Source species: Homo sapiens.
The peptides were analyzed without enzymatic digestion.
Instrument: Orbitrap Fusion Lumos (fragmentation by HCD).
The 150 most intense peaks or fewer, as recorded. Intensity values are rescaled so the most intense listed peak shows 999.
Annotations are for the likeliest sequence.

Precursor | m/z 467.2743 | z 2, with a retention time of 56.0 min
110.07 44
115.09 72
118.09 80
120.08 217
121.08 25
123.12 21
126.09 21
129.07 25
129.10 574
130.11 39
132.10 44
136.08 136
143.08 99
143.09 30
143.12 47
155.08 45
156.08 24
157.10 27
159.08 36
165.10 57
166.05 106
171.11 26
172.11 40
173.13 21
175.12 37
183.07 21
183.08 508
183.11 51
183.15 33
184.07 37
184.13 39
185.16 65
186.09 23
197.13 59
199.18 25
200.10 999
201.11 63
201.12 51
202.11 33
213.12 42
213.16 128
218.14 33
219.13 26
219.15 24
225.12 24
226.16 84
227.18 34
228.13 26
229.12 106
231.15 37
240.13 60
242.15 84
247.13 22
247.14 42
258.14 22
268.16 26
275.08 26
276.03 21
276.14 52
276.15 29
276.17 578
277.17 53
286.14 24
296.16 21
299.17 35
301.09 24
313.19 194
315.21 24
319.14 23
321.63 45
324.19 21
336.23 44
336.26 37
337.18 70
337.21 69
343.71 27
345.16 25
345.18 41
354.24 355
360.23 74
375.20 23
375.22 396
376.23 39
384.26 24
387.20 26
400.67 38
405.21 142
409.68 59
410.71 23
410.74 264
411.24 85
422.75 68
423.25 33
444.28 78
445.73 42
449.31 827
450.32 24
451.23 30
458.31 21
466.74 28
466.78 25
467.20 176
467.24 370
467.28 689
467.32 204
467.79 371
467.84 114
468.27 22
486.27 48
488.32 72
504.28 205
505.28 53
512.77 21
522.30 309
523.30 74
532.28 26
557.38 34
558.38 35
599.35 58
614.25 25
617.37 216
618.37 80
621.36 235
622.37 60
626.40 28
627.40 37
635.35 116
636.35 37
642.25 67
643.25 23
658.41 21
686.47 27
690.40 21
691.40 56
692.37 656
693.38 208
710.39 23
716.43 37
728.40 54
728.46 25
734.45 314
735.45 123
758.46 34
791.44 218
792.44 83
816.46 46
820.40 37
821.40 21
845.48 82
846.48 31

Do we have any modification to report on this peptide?
Nope.

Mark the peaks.
118.09 y1; 247.13 y2; 375.22 y3; 621.36 y5; 734.45 y6; 200.10 b2; 313.19 b3; 816.46 b7; 229.12 y2-H2O; 504.28 y4-H2O; 716.43 y6-H2O; 845.48 y7-NH3; 422.75 y7-H2O 2+; 183.08 b2-NH3; 296.16 b3-NH3; 172.11 a2; 360.23 internal IVF; 387.20 internal FKE-H2O; 405.21 internal FKE; 488.32 internal IVFK; 120.08 F immonium; 121.08 F immonium iso1; 201.11 b2 iso1; 376.23 y3 iso1; 423.25 y7-H2O 2+ iso1; 505.28 y4-H2O iso1; 622.37 y5 iso1; 735.45 y6 iso1; 846.48 y7-NH3 iso1

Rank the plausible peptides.
AQIVFKEV
P(correct): 0.99
Could also be: none close

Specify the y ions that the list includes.
y1, y2, y3, y5 and y6.

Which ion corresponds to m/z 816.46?
Peak at m/z 816.46, assigned b7: the first 7 residues (AQIVFKE), charge 1+.

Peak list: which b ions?
b2, b3 and b7.

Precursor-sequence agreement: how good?
The theoretical m/z is 467.2738, which gives an error of +1.0 ppm.